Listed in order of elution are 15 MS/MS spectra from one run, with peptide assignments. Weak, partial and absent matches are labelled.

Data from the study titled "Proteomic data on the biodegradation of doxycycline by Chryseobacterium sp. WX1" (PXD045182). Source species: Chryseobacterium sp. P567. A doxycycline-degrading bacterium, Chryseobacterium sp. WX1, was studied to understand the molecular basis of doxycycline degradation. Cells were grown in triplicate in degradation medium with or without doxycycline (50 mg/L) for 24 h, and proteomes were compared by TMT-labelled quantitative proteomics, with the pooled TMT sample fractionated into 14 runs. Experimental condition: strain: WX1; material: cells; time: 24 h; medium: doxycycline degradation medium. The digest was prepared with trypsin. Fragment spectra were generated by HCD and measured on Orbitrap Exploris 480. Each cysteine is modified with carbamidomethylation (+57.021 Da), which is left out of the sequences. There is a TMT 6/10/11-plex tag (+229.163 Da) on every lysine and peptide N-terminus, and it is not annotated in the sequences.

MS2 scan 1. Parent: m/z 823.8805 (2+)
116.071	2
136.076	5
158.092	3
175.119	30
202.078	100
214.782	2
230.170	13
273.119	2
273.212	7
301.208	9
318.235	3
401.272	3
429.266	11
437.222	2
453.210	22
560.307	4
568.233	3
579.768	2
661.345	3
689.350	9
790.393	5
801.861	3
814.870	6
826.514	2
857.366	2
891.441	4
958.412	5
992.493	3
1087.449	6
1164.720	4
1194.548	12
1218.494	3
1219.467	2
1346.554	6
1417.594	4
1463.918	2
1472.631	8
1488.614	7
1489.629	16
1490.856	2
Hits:
  AQMETTTSDYDR (prob. 0.99)
Elemental formula: C64[13C]4H108N17[15N]O27S; Bond coverage: 10 of 11
Explained peaks: 136.076 Imm-Y, 158.092 y1-NH3, 175.119 y1, 230.170 tag ion, 273.119 y2-NH3, 273.212 a1, 301.208 b1, 401.272 a2, 429.266 b2, 453.210 y3, 560.307 b3, 568.233 y4, 689.350 b4, 790.393 b5, 814.870 parent-H2O²⁺, 857.366 y7, 891.441 b6, 958.412 y8, 992.493 b7, 1087.449 y9, 1194.548 b9, 1218.494 y10, 1346.554 y11, 1472.631 b11

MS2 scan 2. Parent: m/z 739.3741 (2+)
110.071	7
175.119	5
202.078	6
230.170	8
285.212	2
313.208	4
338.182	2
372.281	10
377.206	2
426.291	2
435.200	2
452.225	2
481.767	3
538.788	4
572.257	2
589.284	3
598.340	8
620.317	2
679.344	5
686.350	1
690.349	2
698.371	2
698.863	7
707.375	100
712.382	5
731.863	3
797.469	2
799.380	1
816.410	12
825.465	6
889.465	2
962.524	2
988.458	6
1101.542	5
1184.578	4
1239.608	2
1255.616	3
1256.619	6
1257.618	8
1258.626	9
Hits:
  M(ox)IGDNIHNYR (prob. 0.99)
Elemental formula: C60[13C]4H101N18[15N]O19S; Bond coverage: 7 of 9
Explained peaks: 110.071 Imm-H, 175.119 y1, 230.170 tag ion, 338.182 y2, 377.206 b1, 426.291 b2-CH4SO, 435.200 y3-NH3, 452.225 y3, 572.257 y4-NH3, 589.284 y4, 598.340 b4-CH4SO, 707.375 parent-CH4SO²⁺, 712.382 b5-CH4SO, 799.380 y6-NH3, 816.410 y6, 825.465 b6-CH4SO, 889.465 b6, 962.524 b7-CH4SO, 988.458 y8, 1101.542 y9

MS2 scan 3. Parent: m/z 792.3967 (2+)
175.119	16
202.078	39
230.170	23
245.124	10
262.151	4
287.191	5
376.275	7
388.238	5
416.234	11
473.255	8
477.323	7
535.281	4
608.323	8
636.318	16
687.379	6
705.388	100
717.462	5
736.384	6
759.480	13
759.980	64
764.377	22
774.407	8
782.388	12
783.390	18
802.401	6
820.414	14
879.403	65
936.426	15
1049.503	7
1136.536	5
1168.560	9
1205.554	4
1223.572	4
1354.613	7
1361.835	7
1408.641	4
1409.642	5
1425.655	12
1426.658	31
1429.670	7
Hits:
  GEGYESGISNVSR (prob. 0.99)
Elemental formula: C63[13C]4H107N18[15N]O25; Bond coverage: 7 of 12
Explained peaks: 175.119 y1, 230.170 tag ion, 245.124 y2-NH3, 262.151 y2, 287.191 b1, 388.238 a2, 416.234 b2, 473.255 b3, 608.323 a4, 636.318 b4, 783.390 parent-H2O²⁺, 802.401 y8-NH3, 1168.560 y11, 1205.554 b10-H2O, 1223.572 b10

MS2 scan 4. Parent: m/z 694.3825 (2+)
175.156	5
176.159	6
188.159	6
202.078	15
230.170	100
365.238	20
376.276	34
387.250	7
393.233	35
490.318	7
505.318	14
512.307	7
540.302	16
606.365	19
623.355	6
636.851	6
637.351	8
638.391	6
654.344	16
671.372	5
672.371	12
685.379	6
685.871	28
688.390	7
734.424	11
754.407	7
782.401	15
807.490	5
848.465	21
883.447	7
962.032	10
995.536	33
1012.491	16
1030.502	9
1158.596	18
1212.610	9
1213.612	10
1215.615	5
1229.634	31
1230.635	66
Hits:
  YFNQTEK (prob. 0.99)
Elemental formula: C58[13C]8H100N12[15N]2O18; Bond coverage: 6 of 6
Explained peaks: 230.170 tag ion, 365.238 a1, 376.276 y1, 393.233 b1, 505.318 y2, 512.307 a2, 540.302 b2, 606.365 y3, 654.344 b3, 685.379 parent-H2O²⁺, 685.871 parent-NH3²⁺, 734.424 y4, 754.407 a4, 782.401 b4, 848.465 y5, 883.447 b5, 995.536 y6, 1012.491 b6

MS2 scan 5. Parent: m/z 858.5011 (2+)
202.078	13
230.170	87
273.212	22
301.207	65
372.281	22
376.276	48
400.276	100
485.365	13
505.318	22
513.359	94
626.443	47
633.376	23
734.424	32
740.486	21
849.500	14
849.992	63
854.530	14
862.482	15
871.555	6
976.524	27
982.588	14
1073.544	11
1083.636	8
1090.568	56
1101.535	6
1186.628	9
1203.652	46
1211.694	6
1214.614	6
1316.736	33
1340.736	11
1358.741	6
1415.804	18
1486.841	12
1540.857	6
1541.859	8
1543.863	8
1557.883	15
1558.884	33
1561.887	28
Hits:
  AVIINNQTQEK (prob. 0.90)
Elemental formula: C69[13C]8H132N18[15N]2O23; Bond coverage: 10 of 10
Explained peaks: 230.170 tag ion, 273.212 a1, 301.207 b1, 372.281 a2, 376.276 y1, 400.276 b2, 485.365 a3, 505.318 y2, 513.359 b3, 626.443 b4, 633.376 y3, 734.424 y4, 740.486 b5, 849.500 parent-H2O²⁺, 849.992 parent-NH3²⁺, 854.530 b6, 862.482 y5, 976.524 y6, 982.588 b7, 1073.544 y7-NH3, 1083.636 b8, 1090.568 y7, 1186.628 y8-NH3, 1203.652 y8, 1211.694 b9, 1316.736 y9, 1340.736 b10, 1415.804 y10

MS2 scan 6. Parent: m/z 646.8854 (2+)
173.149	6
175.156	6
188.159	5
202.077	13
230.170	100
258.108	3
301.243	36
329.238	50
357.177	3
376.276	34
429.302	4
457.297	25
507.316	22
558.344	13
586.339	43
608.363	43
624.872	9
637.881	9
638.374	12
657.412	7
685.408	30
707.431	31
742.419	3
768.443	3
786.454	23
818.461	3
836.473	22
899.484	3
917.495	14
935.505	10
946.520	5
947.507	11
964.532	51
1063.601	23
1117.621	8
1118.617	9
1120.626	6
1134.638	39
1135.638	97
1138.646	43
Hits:
  VQEVTMK (prob. 0.99)
Elemental formula: C51[13C]8H103N11[15N]2O16S; Bond coverage: 6 of 6
Explained peaks: 230.170 tag ion, 258.108 QE internal, 301.243 a1, 329.238 b1, 357.177 QEV internal, 376.276 y1, 429.302 a2, 457.297 b2, 507.316 y2, 558.344 a3, 586.339 b3, 608.363 y3, 637.881 parent-H2O²⁺, 638.374 parent-NH3²⁺, 657.412 a4, 685.408 b4, 707.431 y4, 768.443 b5-H2O, 786.454 b5, 818.461 y5-H2O, 836.473 y5, 899.484 b6-H2O, 917.495 b6, 946.520 y6-H2O, 947.507 y6-NH3, 964.532 y6

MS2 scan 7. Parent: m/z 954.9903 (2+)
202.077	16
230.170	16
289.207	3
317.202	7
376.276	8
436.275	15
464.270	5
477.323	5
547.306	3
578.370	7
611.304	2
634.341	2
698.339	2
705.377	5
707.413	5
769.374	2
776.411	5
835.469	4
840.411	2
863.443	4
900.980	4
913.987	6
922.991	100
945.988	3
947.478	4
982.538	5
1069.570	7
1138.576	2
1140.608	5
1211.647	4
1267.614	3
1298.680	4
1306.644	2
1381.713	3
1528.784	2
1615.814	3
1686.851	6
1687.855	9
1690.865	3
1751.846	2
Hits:
  SFM(ox)SAASFQETTK (prob. 0.99)
Elemental formula: C78[13C]8H135N17[15N]2O27S; Bond coverage: 12 of 12
Explained peaks: 230.170 tag ion, 289.207 a1, 317.202 b1, 376.276 y1, 436.275 a2, 464.270 b2, 477.323 y2, 547.306 b3-CH4SO, 578.370 y3, 611.304 b3, 634.341 b4-CH4SO, 698.339 b4, 705.377 b5-CH4SO, 707.413 y4, 769.374 b5, 776.411 b6-CH4SO, 835.469 y5, 840.411 b6, 863.443 b7-CH4SO, 922.991 parent-CH4SO²⁺, 945.988 parent-H2O²⁺, 982.538 y6, 1069.570 y7, 1138.576 b9-CH4SO, 1140.608 y8, 1211.647 y9, 1267.614 b10-CH4SO, 1298.680 y10, 1381.713 y11-CH4SO, 1528.784 y12-CH4SO

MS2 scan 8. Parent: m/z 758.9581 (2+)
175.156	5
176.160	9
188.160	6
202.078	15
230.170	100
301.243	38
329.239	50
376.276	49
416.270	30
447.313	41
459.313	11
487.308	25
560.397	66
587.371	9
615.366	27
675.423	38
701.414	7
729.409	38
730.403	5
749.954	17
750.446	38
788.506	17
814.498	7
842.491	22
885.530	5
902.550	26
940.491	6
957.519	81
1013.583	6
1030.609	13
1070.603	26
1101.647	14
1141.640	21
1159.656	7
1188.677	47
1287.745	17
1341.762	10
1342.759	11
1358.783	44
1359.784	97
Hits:
  VSAQNIDIAK (prob. 0.99)
Elemental formula: C61[13C]8H119N15[15N]2O20; Bond coverage: 9 of 9
Explained peaks: 230.170 tag ion, 301.243 a1, 329.239 b1, 376.276 y1, 416.270 b2, 447.313 y2, 459.313 a3, 487.308 b3, 560.397 y3, 587.371 a4, 615.366 b4, 675.423 y4, 701.414 a5, 729.409 b5, 749.954 parent-H2O²⁺, 750.446 parent-NH3²⁺, 788.506 y5, 814.498 a6, 842.491 b6, 885.530 y6-NH3, 902.550 y6, 940.491 b7-NH3, 957.519 b7, 1013.583 y7-NH3, 1030.609 y7, 1070.603 b8, 1101.647 y8, 1141.640 b9, 1188.677 y9

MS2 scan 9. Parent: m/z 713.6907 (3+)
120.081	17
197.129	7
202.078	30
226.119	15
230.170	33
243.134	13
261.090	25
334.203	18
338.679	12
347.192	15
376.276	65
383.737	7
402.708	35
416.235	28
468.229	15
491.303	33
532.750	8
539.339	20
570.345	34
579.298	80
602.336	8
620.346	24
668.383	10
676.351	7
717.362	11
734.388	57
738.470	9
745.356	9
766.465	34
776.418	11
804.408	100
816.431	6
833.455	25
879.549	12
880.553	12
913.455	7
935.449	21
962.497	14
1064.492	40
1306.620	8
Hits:
  ADYPQMELEVNEDK (prob. 0.99)
Elemental formula: C87[13C]8H149N19[15N]2O32S; Bond coverage: 12 of 13
Explained peaks: 226.119 PQ internal, 230.170 tag ion, 243.134 EL internal, 261.090 ME internal, 376.276 y1, 416.235 b2, 491.303 y2, 579.298 b3, 602.336 y3-H2O, 620.346 y3, 676.351 b4, 717.362 y4-NH3, 734.388 y4, 776.418 a5, 804.408 b5, 816.431 y5-NH3, 833.455 y5, 935.449 b6, 962.497 y6, 1064.492 b7, 1306.620 b9

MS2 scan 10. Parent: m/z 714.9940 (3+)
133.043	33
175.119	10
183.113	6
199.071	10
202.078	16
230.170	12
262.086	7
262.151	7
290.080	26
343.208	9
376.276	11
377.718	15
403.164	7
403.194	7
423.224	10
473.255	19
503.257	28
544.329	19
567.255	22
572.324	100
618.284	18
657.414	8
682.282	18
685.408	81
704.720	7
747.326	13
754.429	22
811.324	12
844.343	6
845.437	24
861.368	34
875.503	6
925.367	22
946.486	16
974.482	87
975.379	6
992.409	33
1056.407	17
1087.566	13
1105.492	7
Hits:
  EGGVICEIMNEDGTM(ox)SR (prob. 0.99)
Elemental formula: C82[13C]4H144N23[15N]O33S3; Bond coverage: 12 of 16
Explained peaks: 133.043 Imm-C(cam), 175.119 y1, 230.170 tag ion, 262.086 CE-CO internal, 262.151 y2, 290.080 CE internal, 403.164 ICE internal, 473.255 b3, 503.257 y5-CH4SO, 544.329 a4, 567.255 y5, 572.324 b4, 618.284 y6-CH4SO, 657.414 a5, 682.282 y6, 685.408 b5, 747.326 y7-CH4SO, 811.324 y7, 845.437 b6, 861.368 y8-CH4SO, 925.367 y8, 946.486 a7, 974.482 b7, 992.409 y9-CH4SO, 1056.407 y9, 1087.566 b8, 1105.492 y10-CH4SO

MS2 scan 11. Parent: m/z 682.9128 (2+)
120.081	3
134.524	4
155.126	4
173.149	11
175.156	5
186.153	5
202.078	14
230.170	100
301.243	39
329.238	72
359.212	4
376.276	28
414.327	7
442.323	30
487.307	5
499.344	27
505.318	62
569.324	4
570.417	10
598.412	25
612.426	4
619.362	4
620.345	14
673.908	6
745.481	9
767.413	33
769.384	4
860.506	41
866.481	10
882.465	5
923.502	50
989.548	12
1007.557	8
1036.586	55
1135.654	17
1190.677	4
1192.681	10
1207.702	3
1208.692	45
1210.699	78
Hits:
  ELFEQLK (prob. 0.80)
Explained peaks: 120.081 Imm-F, 230.170 tag ion, 359.212 b1, 376.276 y1, 619.362 b3, 673.908 parent-H2O²⁺, 989.548 b6

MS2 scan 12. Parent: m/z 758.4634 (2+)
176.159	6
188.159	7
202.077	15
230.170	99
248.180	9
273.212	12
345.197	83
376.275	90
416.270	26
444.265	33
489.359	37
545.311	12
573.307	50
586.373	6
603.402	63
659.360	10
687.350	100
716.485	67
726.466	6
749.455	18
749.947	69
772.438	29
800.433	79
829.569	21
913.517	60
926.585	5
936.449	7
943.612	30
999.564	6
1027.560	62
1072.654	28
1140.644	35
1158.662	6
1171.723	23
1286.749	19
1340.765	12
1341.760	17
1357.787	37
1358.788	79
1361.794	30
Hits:
  DVENILNIK (prob. 0.50)
  DVENLLNIK (prob. 0.50)
I/L variants: identical fragment masses.
Explained peaks under the best match: 230.170 tag ion, 345.197 b1, 376.275 y1, 416.270 a2, 444.265 b2, 489.359 y2, 545.311 a3, 573.307 b3, 603.402 y3, 687.350 b4, 716.485 y4, 749.455 parent-H2O²⁺, 749.947 parent-NH3²⁺, 772.438 a5, 800.433 b5, 829.569 y5, 913.517 b6, 926.585 y6-NH3, 943.612 y6, 999.564 a7, 1027.560 b7, 1072.654 y7, 1140.644 b8, 1171.723 y8

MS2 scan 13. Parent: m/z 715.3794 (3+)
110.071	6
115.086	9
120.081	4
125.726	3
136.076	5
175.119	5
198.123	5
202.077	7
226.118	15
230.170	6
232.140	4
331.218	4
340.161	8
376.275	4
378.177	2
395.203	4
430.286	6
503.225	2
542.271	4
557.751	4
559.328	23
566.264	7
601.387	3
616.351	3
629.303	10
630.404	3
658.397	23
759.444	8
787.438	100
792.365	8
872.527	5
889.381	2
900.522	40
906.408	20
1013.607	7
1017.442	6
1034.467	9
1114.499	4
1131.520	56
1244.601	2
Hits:
  TVEVEIIPQNYSFYGR (prob. 0.99)
Elemental formula: C96[13C]4H151N22[15N]O29; Bond coverage: 15 of 15
Explained peaks: 120.081 Imm-F, 136.076 Imm-Y, 175.119 y1, 198.123 PQ-CO internal, 226.118 PQ internal, 230.170 tag ion, 232.140 y2, 331.218 b1, 340.161 PQN internal, 378.177 y3-NH3, 395.203 y3, 430.286 b2, 503.225 PQNY internal, 542.271 y4, 557.751 y9-NH3²⁺, 559.328 b3, 566.264 y9²⁺, 629.303 y5, 630.404 a4, 658.397 b4, 759.444 a5, 787.438 b5, 792.365 y6, 872.527 a6, 889.381 y7-NH3, 900.522 b6, 906.408 y7, 1013.607 b7, 1017.442 y8-NH3, 1034.467 y8, 1114.499 y9-NH3, 1131.520 y9, 1244.601 y10

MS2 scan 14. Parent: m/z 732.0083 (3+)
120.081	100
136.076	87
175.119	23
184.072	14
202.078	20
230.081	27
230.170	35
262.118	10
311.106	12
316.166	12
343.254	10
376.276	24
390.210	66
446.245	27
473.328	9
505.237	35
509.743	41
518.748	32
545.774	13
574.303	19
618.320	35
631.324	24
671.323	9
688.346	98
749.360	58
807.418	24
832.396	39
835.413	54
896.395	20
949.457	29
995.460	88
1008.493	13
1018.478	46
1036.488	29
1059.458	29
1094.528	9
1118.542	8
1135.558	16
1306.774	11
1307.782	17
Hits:
  TDQGGFNSVYM(ox)MLDSGAR (prob. 0.95)
Elemental formula: C89[13C]4H145N24[15N]O32S2; Bond coverage: 14 of 17
Explained peaks: 120.081 Imm-F, 136.076 Imm-Y, 175.119 y1, 230.170 tag ion, 262.118 FN internal, 311.106 YM(ox) internal, 390.210 y4, 446.245 b2, 505.237 y5, 574.303 b3, 618.320 y6, 631.324 b4, 671.323 b5-NH3, 688.346 b5, 749.360 y7, 807.418 a6, 832.396 y8-CH4SO, 835.413 b6, 896.395 y8, 949.457 b7, 995.460 y9-CH4SO, 1008.493 a8, 1018.478 b8-H2O, 1036.488 b8, 1059.458 y9, 1094.528 y10-CH4SO, 1135.558 b9

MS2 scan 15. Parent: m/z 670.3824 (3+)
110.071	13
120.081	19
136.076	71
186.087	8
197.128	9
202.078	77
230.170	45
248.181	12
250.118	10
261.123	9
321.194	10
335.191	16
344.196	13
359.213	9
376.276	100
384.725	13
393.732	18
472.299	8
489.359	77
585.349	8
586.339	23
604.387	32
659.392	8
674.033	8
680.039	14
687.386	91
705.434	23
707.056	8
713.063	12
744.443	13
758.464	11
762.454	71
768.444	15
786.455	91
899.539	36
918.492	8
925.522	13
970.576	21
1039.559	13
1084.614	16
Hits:
  ELNTVLANYGTDLK (prob. 0.99)
Elemental formula: C84[13C]8H151N19[15N]2O28; Bond coverage: 13 of 13
Explained peaks: 136.076 Imm-Y, 186.087 AN internal, 230.170 tag ion, 359.213 b1, 376.276 y1, 472.299 b2, 489.359 y2, 586.339 b3, 604.387 y3, 659.392 a4, 687.386 b4, 705.434 y4, 744.443 y5-H2O, 758.464 a5, 762.454 y5, 768.444 b5-H2O, 786.455 b5, 899.539 b6, 925.522 y6, 970.576 b7, 1039.559 y7, 1084.614 b8